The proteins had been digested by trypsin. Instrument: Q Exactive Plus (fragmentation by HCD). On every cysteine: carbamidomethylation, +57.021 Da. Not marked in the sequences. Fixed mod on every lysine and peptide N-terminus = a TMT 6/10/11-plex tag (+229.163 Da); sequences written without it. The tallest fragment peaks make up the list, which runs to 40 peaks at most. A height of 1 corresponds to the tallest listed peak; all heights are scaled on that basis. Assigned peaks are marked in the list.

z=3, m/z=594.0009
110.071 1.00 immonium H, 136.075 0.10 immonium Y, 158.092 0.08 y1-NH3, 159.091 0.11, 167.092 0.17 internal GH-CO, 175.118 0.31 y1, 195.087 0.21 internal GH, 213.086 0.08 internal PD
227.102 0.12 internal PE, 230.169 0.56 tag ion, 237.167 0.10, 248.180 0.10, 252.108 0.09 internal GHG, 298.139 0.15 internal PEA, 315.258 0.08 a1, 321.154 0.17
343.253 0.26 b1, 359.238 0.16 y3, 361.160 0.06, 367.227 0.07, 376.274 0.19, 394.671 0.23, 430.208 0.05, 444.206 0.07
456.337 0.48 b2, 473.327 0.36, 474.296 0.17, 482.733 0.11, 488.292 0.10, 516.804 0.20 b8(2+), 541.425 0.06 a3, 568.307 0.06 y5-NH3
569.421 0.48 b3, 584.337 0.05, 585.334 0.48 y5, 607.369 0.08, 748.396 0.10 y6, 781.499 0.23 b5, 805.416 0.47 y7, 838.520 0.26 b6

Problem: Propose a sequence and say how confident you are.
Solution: LLLPDGHGYPEALR (0.99)

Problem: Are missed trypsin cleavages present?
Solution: Zero missed sites.

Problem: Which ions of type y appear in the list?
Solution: y1, y3, y5, y6 and y7.

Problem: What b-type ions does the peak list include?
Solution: b1, b2, b3, b5, b6 and b8.